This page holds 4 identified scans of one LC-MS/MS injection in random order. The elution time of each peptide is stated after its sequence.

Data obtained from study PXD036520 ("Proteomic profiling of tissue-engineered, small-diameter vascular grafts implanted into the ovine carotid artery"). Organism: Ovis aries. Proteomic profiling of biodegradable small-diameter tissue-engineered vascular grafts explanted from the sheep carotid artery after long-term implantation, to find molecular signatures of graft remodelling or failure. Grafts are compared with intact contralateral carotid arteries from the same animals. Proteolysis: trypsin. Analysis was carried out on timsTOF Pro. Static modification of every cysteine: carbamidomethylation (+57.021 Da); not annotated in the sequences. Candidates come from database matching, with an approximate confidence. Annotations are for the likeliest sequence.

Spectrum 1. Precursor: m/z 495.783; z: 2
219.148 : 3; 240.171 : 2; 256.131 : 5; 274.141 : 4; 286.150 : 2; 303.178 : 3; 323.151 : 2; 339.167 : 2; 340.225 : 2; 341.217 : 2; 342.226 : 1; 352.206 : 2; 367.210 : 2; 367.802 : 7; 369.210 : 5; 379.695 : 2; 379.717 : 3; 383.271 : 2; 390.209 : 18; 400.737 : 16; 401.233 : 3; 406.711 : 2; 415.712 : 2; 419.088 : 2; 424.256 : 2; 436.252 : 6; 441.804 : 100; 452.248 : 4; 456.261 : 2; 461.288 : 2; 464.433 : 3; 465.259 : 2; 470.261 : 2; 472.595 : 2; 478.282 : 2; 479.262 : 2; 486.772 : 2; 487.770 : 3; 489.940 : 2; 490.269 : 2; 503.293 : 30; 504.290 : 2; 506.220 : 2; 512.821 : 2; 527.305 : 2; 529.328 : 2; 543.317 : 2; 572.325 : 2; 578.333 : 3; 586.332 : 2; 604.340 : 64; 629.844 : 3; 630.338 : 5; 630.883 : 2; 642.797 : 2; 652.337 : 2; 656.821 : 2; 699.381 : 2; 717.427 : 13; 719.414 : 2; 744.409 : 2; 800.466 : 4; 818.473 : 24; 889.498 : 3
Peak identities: 604.340 is y6; 503.293 is y5; 818.473 is y8; 390.209 is y4; 400.737 is y8-H2O²⁺; 717.427 is y7; 436.252 is y9-H2O²⁺; 256.131 is b3-H2O; 369.210 is b4-H2O; 800.466 is y8-H2O; 274.141 is b3; 303.178 is y3; 401.233 is y8-NH3²⁺; 486.772 is p-H2O²⁺; 586.332 is y6-H2O; 286.150 is y3-NH3; 470.261 is b5-H2O
Peptide call: TATLTISGAR
Confidence: very strong
Eluted at 15.9 min

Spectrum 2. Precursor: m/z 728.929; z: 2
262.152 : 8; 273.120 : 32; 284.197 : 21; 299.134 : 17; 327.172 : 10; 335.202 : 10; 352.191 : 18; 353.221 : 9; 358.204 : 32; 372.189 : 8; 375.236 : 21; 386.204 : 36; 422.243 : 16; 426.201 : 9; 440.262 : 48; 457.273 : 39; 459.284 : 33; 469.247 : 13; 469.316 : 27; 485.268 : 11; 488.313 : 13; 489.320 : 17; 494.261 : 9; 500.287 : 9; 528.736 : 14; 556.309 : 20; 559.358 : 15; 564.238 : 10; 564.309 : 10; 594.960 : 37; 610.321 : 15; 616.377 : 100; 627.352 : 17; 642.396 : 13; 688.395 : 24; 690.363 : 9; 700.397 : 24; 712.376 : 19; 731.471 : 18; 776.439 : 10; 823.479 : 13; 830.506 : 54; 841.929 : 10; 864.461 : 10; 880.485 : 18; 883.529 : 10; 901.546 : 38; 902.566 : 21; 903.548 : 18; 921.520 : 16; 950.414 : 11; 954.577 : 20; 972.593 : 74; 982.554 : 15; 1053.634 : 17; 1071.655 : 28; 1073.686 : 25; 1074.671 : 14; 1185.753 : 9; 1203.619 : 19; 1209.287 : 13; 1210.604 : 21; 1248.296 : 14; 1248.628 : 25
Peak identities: 616.377 is y6; 972.593 is y10; 830.506 is y8; 901.546 is y9; 386.204 is b4; 273.120 is b3; 358.204 is y3-NH3; 1071.655 is y11; 375.236 is y3; 284.197 is internal LVA; 556.309 is b6; 954.577 is y10-H2O; 880.485 is b10-H2O; 627.352 is b7; 1053.634 is y11-H2O; 559.358 is y5; 610.321 is b7-NH3; 485.268 is b5; 883.529 is y9-H2O; 262.152 is y2
Peptide call: SANLVAATLGAILSR
Confidence: very strong
Eluted at 51.7 min

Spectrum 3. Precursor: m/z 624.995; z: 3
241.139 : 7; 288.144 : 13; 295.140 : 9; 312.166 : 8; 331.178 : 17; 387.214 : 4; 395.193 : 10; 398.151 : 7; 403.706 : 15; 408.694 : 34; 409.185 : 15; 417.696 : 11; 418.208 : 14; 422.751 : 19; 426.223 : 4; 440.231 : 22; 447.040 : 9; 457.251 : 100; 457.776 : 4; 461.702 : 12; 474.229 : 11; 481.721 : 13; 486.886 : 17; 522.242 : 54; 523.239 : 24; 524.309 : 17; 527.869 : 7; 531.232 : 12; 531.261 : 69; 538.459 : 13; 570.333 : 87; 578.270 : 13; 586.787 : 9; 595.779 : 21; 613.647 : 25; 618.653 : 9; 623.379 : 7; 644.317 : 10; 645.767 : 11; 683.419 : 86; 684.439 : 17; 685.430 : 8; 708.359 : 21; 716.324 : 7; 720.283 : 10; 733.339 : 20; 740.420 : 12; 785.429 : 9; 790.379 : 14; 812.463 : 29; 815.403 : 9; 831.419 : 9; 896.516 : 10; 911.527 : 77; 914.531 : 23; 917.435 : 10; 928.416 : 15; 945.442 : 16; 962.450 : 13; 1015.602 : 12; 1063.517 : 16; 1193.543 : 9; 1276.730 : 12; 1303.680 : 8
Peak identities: 457.251 is y4; 570.333 is y5; 683.419 is y6; 911.527 is y8; 531.261 is b9²⁺; 522.242 is b4; 408.694 is b7-H2O²⁺; 812.463 is y7; 440.231 is y4-NH3; 595.779 is b10²⁺; 733.339 is b6; 409.185 is b7-NH3²⁺; 288.144 is b2; 481.721 is b8²⁺; 962.450 is b8; 417.696 is b7²⁺; 586.787 is b10-H2O²⁺; 716.324 is b6-NH3
Peptide call: MRYAPNTQVEILPQGR
Confidence: very strong
Eluted at 25.9 min

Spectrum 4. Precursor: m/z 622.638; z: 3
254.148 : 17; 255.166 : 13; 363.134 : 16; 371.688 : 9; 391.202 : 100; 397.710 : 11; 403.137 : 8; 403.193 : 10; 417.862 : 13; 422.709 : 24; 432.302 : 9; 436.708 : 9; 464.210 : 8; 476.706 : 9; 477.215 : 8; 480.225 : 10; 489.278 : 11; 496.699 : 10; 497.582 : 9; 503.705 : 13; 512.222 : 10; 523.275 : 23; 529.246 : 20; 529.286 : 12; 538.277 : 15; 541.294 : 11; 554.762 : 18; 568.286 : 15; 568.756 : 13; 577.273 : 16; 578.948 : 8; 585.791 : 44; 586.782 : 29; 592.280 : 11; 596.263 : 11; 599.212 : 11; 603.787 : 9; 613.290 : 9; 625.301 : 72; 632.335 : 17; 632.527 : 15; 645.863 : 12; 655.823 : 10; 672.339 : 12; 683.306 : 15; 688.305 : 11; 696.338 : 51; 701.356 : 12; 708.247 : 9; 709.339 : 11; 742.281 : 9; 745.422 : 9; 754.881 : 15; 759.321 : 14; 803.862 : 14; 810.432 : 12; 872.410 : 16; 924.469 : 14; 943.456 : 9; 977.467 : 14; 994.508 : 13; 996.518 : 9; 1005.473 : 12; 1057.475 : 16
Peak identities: 391.202 is y3; 625.301 is y5; 696.338 is y6; 585.791 is b11²⁺; 529.246 is b10²⁺; 1057.475 is b10; 577.273 is b11-NH3²⁺; 872.410 is b8; 538.277 is y4; 803.862 is y15-NH3²⁺; 759.321 is b7; 977.467 is y9-NH3; 994.508 is y9; 655.823 is b13-H2O²⁺; 745.422 is y7-CH4SO; 436.708 is b8²⁺; 742.281 is b7-NH3; 943.456 is b9
Peptide call: NKNNACGIANLASFPKM(ox)
Confidence: very strong
Eluted at 26.5 min